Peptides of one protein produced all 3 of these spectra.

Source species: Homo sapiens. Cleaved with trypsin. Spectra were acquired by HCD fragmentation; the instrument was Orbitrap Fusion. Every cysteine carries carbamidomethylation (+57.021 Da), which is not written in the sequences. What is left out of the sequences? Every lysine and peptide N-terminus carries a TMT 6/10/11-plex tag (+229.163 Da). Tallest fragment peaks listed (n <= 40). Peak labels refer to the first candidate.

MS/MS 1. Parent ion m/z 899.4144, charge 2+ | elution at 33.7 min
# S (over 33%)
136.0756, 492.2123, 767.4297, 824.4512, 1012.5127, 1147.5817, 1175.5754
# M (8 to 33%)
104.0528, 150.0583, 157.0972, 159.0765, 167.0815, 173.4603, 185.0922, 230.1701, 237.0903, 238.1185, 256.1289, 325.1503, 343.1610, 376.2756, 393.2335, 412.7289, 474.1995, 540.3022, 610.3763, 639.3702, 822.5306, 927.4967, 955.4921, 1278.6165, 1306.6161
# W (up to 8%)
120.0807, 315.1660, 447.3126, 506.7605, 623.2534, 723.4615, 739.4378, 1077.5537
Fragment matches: 150.0583 = y1, 237.0903 = y2, 492.2123 = y5, 623.2534 = y6, 393.2335 = b1, 540.3022 = b2, 639.3702 = b3, 767.4297 = b4, 824.4512 = b5, 955.4921 = b6, 1012.5127 = b7, 1175.5754 = b8, 1306.6161 = b9, 474.1995 = y5-H2O, 739.4378 = a4, 927.4967 = a6, 1147.5817 = a8, 1278.6165 = a9, 157.0972 = int(PS-CO), 159.0765 = int(SA), 167.0815 = int(PS-H2O), 185.0922 = int(PS), 238.1185 = int(PSA-H2O), 256.1289 = int(PSA), 343.1610 = int(PSAS), 104.0528 = imm. M, 120.0807 = imm. F, 136.0756 = imm. Y, 230.1701 = intact tag
Suggested sequence: YFVQGMGYMPSASM
Confidence: 99%

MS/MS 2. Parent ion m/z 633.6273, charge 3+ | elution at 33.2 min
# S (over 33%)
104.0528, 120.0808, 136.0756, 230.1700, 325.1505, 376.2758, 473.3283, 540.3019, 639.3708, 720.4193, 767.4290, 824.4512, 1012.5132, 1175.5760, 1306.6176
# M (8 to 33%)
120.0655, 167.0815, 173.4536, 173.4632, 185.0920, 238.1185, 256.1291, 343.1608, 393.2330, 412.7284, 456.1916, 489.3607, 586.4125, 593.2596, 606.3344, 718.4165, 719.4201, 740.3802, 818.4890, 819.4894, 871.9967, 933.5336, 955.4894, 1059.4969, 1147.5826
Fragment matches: 120.0655 = y1, 593.2596 = y6, 393.2330 = b1, 540.3019 = b2, 639.3708 = b3, 767.4290 = b4, 824.4512 = b5, 955.4894 = b6, 1012.5132 = b7, 1175.5760 = b8, 1306.6176 = b9, 1147.5826 = a8, 167.0815 = int(PS-H2O), 185.0920 = int(PS), 238.1185 = int(PSA-H2O), 256.1291 = int(PSA), 343.1608 = int(PSAS), 104.0528 = imm. M, 120.0808 = imm. F, 136.0756 = imm. Y, 230.1700 = intact tag
Suggested sequence: YFVQGMGYMPSASMT
Confidence: 99%

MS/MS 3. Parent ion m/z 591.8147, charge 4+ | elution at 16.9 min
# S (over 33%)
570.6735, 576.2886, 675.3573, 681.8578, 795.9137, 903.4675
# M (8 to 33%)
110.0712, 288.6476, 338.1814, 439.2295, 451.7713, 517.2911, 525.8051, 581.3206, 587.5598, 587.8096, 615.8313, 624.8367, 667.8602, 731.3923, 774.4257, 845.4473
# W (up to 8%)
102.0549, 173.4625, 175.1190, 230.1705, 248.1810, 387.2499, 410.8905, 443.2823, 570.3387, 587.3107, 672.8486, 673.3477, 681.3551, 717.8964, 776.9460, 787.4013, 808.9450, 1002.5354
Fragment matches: 175.1190 = y1, 338.1814 = y2, 439.2295 = y3, 576.2886 = y4, 288.6476 = y4 2+, 675.3573 = y5, 774.4257 = y6, 903.4675 = y7, 1002.5354 = y8, 387.2499 = b3 2+, 451.7713 = b4 2+, 517.2911 = b5 2+, 581.3206 = b6 2+, 624.8367 = b7 2+, 681.8578 = b8 2+, 731.3923 = b9 2+, 795.9137 = b10 2+, 845.4473 = b11 2+, 615.8313 = b7-H2O 2+, 672.8486 = b8-H2O 2+, 673.3477 = b8-NH3 2+, 787.4013 = b10-NH3 2+, 587.3107 = prec-H2O 4+, 587.5598 = prec-NH3 4+, 102.0549 = imm. E, 110.0712 = imm. H, 230.1705 = intact tag, 587.8096 = prec-NH3 4+ isotope
Suggested sequence: GKEEMQSNVEVVHTYR
Confidence: 99%

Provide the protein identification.
Protein NDRG1 (NDRG1, Q92597).

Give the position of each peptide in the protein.
GKEEMQSNVEVVHTYR (197-212), YFVQGMGYMPSASM (307-320), YFVQGMGYMPSASMT (307-321).

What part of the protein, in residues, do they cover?
31 of 394 amino acid residues (8%).